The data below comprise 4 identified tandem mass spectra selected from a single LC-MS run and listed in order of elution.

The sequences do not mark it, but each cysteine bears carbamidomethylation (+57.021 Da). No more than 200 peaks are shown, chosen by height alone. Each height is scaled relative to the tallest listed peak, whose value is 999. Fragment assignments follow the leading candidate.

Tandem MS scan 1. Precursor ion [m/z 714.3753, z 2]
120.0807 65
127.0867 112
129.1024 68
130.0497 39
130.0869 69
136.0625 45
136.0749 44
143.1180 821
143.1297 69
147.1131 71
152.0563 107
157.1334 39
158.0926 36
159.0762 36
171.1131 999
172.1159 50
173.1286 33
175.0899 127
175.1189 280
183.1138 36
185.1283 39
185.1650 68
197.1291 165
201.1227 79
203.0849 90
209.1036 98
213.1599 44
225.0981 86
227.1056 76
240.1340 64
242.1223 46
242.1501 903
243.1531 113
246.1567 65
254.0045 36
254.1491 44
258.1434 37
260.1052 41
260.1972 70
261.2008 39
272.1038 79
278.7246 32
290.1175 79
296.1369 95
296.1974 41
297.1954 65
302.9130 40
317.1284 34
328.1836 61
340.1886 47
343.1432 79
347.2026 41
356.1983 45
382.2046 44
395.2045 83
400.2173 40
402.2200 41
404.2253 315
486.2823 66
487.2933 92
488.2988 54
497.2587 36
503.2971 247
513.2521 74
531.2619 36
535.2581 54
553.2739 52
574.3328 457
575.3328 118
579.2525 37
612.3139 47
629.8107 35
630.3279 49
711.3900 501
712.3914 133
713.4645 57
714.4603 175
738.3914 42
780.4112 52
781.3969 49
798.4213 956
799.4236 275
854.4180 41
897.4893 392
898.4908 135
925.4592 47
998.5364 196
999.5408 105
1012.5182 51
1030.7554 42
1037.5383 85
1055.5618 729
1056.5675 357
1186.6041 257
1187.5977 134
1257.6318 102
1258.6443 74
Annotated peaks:
ion	m/z
a2	143.12
int(LA-CO)	157.13
y1-NH3	158.09
int(GT)	159.08
b2	171.11
b2 13C	172.12
int(TV-CO)	173.13
int(AM-CO)	175.09
y1	175.12
int(TV-H2O)	183.11
int(LA)	185.13
int(TV)	201.12
int(AM)	203.08
int(HA)	209.10
int(SH)	225.10
int(GTV-H2O)	240.13
b3	242.15
b3 13C	243.15
y2	246.16
int(GTV)	258.14
int(AMG)	260.11
int(MGT)	290.12
int(SHA)	296.14
y3	347.20
y7^2	356.20
int(VSHA)	395.20
y4	404.23
y5	503.30
b6-H2O	513.25
b6	531.26
y6	574.33
y6 13C	575.33
b7-H2O	612.31
b7	630.33
y7	711.39
y7 13C	712.39
y8-H2O	780.41
y8-NH3	781.40
y8	798.42
y8 13C	799.42
b9	854.42
y9	897.49
y9 13C	898.49
b10	925.46
y10	998.54
y10 13C	999.54
y11-H2O	1037.54
y11	1055.56
y11 13C	1056.57
y12	1186.60
y12 13C	1187.60
y13	1257.63
y13 13C	1258.64
Candidates, best first:
1. GLAMGTVSHAVGTAR - high, 99%
Theoretical neutral mass: 1426.7351 Da
Error: +0.7 ppm
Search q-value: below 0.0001
Measured neutral mass: 1426.736 Da

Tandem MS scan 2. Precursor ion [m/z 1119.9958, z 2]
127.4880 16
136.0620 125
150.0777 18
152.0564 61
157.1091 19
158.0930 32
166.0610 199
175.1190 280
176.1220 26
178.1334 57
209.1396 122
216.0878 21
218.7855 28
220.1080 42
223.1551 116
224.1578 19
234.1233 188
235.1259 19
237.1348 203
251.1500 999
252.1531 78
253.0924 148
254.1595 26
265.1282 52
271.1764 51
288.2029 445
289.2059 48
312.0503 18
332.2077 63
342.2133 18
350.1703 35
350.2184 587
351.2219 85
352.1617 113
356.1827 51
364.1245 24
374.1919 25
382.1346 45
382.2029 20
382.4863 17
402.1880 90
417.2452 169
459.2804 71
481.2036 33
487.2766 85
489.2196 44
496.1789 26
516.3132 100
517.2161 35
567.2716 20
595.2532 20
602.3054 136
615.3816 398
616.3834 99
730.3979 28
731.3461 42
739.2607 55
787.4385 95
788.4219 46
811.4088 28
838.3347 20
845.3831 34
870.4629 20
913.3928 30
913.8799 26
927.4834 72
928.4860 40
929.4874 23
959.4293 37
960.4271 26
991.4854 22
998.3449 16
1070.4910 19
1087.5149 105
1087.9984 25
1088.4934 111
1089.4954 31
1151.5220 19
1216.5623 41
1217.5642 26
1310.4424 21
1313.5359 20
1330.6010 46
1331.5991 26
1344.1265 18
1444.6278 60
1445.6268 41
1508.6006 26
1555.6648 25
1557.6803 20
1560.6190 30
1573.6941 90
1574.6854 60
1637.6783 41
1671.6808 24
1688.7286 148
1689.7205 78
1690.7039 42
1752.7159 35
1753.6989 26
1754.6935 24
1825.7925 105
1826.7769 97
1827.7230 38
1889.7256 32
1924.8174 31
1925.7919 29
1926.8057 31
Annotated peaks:
ion	m/z
y1-H2O	157.11
y1-NH3	158.09
y1	175.12
y1 13C	176.12
int(HV-CO)	209.14
a2	223.16
a2 13C	224.16
int(HV)	237.13
b2	251.15
b2 13C	252.15
int(HD)	253.09
y2-NH3	271.18
y2	288.20
y2 13C	289.21
b3-H2O	332.21
b3	350.22
b3 13C	351.22
int(VHD)	352.16
int(HDE-H2O)	364.12
int(HVH)	374.19
int(HDE)	382.13
y3	417.25
a4	459.28
int(VHDE)	481.20
b4	487.28
int(HVHD)	489.22
int(HDEN)	496.18
y4	516.31
b5	602.31
y5	615.38
y5 13C	616.38
b6	731.35
b7	845.38
y8-CH4SO	870.46
y9-CH4SO	927.48
y9-CH4SO 13C	928.49
y9-CH4SO 13C2	929.49
b8	959.43
b8 13C	960.43
y9	991.49
y10-CH4SO	1087.51
prec-CH4SO^2	1088.00
y10	1151.52
y11-CH4SO	1216.56
y11-CH4SO 13C	1217.56
y12-CH4SO	1330.60
y12-CH4SO 13C	1331.60
b14-CH4SO	1560.62
y14-CH4SO	1573.69
y14-CH4SO 13C	1574.69
y14	1637.68
y15	1752.72
Candidates, best first:
1. LHVHDENNECGM[Oxidation]GDVVEIR - high, 99%
Theoretical neutral mass: 2237.9794 Da
Error: -1.0 ppm
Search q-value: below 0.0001
Measured neutral mass: 2237.977 Da

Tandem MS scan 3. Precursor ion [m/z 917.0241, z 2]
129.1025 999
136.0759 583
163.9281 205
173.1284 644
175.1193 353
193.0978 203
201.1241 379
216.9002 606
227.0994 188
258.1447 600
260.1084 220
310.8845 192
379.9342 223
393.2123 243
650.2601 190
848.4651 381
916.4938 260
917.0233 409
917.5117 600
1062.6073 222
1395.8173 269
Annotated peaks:
ion	m/z
immonium Y	136.08
a2	173.13
y1	175.12
b2	201.12
b3	258.14
y8	848.47
prec^2	917.02
y13-NH3	1395.82
Candidates, best first:
1. SIGYPLVVRPSYVLGGR - fairly high, 90%
Theoretical neutral mass: 1832.0309 Da
Error: +1.5 ppm
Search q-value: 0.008
Measured neutral mass: 1832.034 Da

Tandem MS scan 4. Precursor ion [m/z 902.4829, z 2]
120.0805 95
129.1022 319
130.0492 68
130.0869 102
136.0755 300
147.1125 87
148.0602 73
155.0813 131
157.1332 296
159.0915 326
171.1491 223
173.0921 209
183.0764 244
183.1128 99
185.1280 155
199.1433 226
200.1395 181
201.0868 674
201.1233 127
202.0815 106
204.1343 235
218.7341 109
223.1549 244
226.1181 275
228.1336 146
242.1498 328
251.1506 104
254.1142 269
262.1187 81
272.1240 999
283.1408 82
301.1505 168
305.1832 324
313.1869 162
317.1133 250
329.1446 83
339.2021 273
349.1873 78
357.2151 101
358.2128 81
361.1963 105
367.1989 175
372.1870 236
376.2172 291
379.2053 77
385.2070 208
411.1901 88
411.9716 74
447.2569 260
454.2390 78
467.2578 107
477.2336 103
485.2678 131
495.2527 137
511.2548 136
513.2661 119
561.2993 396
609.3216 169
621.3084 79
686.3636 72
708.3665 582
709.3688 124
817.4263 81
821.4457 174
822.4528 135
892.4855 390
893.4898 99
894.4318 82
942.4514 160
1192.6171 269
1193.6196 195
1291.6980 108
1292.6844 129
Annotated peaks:
ion	m/z
immonium F	120.08
y1-H2O	129.10
y1-NH3	130.09
y1	147.11
int(AI-CO)	157.13
a2	173.09
b2-H2O	183.08
int(AI)	185.13
int(QV-CO)	200.14
b2	201.09
int(SN)	202.08
y2	204.13
int(QV)	228.13
int(IQ)	242.15
b3-H2O	254.11
int(FN)	262.12
b3	272.12
int(VSN-H2O)	283.14
int(VSN)	301.15
y3	305.18
int(AIQ)	313.19
a4	357.22
y4-H2O	358.21
b4-H2O	367.20
int(SNVA)	372.19
y4	376.22
b4	385.21
y5	447.26
a5	485.27
b5-H2O	495.25
b5	513.27
y6	561.30
y7	708.37
y7 13C	709.37
y8	821.45
y8 13C	822.45
y9	892.49
y9 13C	893.49
y13	1291.70
Candidates, best first:
1. EAAIQVSNVAIFNAATGK - high, 99%
Theoretical neutral mass: 1802.9527 Da
Error: -0.8 ppm
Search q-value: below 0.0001
Measured neutral mass: 1802.951 Da

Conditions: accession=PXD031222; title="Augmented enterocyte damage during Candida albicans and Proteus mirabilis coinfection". The study's record names Candida albicans and Proteus mirabilis HI4320. The study asks why coinfection of enterocytes with Candida albicans and Proteus mirabilis causes more host cell damage than either microbe alone. For proteomics, P. mirabilis was grown in plain cell culture medium (KBM) or in Candida-conditioned KBM (CCM) for 5 h. Bacterial pellets (proteome) and supernatants (secretome) were analysed to compare hemolysin HpmA abundance. Experimental condition: strain: HI4320; medium: KBM cell culture medium; treatment: none (unconditioned medium); time: 5 h. enzyme=trypsin. The mass spectrometer used for acquisition was Q Exactive HF.